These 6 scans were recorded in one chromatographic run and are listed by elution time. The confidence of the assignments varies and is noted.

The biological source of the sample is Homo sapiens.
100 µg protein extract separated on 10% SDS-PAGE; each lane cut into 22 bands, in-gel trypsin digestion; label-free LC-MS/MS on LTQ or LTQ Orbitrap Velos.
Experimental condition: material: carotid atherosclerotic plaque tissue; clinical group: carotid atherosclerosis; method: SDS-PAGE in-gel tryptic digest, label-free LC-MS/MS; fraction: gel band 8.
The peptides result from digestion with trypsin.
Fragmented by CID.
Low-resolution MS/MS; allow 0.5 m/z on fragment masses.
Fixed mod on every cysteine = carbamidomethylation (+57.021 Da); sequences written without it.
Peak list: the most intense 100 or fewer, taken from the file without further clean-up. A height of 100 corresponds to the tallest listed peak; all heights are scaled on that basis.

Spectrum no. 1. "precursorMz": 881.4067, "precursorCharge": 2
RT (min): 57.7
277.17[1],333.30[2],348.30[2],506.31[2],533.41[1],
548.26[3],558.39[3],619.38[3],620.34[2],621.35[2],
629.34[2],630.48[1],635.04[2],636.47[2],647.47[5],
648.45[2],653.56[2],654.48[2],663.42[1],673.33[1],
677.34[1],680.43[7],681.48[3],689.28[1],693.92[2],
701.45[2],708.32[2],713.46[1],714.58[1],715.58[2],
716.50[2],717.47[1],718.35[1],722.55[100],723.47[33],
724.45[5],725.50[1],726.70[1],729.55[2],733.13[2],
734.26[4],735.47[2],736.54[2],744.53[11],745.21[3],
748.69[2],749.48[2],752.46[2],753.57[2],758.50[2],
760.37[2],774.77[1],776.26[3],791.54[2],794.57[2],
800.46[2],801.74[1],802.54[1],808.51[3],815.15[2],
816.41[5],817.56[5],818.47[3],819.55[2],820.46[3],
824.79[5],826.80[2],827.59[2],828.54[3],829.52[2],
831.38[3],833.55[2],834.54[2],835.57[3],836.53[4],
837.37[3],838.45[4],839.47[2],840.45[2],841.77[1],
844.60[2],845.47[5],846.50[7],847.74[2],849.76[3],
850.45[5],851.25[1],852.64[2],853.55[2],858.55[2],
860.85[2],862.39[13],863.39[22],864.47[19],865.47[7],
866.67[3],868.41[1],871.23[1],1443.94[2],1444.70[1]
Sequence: not identified

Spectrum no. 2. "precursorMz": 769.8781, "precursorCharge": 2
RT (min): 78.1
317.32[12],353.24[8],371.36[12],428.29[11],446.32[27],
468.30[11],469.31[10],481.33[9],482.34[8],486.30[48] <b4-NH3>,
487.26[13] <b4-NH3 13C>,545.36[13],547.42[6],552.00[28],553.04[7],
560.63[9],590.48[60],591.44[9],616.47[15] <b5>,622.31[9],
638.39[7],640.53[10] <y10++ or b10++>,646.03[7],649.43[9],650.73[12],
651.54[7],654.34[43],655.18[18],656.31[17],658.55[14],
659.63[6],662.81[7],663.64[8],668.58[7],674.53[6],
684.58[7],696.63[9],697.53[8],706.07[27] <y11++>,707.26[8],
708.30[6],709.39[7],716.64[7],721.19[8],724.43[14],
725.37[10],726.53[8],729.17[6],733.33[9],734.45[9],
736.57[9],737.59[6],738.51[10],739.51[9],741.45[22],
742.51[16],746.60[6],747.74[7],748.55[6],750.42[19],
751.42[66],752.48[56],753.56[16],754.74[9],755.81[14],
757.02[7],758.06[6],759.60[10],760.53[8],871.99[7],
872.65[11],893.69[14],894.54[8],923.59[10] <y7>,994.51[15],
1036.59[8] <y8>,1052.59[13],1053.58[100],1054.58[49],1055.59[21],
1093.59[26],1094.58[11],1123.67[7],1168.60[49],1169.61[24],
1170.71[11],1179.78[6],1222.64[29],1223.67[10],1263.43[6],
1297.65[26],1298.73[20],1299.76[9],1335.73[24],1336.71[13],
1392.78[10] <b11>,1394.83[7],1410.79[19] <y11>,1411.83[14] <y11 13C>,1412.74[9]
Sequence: KMENLQQDYELK (medium)

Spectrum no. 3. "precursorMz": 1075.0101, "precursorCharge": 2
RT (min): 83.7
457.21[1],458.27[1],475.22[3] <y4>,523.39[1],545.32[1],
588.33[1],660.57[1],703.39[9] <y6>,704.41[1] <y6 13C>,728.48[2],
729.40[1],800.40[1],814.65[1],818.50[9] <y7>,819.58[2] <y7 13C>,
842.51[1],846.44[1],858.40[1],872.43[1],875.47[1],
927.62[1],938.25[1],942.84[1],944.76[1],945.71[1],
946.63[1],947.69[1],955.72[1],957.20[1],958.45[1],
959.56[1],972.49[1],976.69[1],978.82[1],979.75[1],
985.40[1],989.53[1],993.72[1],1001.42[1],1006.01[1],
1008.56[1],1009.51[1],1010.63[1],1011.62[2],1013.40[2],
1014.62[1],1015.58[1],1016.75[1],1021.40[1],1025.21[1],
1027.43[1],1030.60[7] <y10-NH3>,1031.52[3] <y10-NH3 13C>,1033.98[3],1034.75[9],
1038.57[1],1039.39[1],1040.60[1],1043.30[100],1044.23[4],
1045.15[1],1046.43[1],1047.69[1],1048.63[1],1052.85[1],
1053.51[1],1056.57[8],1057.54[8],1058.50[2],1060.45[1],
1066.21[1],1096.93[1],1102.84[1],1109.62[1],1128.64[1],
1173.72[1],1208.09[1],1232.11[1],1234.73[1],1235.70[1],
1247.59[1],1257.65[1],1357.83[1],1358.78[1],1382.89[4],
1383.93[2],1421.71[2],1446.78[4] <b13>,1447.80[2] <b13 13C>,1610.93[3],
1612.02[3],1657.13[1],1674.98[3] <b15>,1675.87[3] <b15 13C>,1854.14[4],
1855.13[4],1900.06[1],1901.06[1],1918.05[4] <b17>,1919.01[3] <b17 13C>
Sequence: VREITENLM[+15.9949]ATGDLDQDGR (fairly high)
Modifications: oxidation on M9
Explained intensity: 20%
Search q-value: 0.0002

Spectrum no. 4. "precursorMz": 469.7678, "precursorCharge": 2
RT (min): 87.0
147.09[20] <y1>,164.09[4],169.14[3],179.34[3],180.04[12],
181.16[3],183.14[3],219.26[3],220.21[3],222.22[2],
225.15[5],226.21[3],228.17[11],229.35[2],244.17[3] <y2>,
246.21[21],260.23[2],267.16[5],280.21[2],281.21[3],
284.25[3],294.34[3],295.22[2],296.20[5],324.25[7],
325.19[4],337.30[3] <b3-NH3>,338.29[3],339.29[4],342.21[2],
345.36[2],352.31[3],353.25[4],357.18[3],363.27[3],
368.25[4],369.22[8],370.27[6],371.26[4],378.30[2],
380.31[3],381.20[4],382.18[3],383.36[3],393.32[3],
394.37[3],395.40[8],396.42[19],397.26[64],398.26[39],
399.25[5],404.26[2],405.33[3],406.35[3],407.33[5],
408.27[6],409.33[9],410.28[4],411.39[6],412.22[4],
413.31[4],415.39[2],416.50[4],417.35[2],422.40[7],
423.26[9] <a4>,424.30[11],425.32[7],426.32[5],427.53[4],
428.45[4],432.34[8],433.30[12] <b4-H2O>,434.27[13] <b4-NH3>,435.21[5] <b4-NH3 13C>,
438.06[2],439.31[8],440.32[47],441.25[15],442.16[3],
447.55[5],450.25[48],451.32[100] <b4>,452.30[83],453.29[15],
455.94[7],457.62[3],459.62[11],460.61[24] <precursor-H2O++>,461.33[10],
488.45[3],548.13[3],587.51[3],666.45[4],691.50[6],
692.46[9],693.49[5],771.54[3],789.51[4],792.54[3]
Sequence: KPKPEDPK (very low)

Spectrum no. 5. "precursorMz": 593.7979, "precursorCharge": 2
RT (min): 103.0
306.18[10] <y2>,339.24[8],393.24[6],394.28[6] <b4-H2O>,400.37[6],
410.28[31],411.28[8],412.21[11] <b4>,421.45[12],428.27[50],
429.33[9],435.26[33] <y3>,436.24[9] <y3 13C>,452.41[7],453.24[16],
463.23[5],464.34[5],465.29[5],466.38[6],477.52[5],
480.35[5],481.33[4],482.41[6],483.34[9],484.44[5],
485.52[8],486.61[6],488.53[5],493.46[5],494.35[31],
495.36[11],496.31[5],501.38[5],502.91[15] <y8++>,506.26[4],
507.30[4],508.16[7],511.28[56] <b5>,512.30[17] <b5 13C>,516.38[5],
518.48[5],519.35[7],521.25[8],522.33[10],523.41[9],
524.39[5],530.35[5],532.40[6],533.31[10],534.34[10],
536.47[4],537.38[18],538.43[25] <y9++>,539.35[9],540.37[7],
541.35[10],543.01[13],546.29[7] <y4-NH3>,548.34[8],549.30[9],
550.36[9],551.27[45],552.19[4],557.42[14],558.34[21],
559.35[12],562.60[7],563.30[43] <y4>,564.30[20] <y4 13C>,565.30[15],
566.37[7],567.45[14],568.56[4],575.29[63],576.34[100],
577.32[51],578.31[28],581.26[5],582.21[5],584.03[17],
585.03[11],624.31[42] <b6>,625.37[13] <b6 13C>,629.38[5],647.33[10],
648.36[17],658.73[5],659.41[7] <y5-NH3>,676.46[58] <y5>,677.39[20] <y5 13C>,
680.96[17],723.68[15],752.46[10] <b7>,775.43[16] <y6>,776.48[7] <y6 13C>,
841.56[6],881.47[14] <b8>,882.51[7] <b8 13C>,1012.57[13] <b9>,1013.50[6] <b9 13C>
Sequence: [-17.0265]-QATQVLQEMR (high)
Modifications: cyclisation to pyroglutamate on the N-terminus
Explained intensity: 32%
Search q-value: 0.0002

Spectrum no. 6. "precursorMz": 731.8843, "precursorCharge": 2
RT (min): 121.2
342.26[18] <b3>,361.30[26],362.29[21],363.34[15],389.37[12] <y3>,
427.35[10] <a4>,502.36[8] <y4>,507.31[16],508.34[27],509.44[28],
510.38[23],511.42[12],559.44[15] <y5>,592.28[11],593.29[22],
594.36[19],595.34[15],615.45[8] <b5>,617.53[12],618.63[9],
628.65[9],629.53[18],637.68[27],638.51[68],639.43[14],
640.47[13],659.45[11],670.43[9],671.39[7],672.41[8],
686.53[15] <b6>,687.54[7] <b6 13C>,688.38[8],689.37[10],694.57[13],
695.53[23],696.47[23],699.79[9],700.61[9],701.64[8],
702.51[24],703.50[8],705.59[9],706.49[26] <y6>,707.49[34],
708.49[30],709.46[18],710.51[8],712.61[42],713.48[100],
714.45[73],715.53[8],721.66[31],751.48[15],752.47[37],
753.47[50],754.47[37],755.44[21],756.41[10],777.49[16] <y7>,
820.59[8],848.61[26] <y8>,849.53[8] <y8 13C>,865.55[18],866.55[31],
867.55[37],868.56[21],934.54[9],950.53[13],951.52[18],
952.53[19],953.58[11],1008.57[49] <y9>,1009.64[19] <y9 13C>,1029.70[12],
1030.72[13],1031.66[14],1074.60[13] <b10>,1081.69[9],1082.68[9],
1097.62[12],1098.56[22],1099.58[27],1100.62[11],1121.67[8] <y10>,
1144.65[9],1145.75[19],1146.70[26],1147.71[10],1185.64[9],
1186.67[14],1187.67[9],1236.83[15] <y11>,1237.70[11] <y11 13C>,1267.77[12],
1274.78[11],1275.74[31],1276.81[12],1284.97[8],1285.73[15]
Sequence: LLDICAAM[+15.9949]GLLEK (fairly high)
Modifications: oxidation on M8
Explained intensity: 15%
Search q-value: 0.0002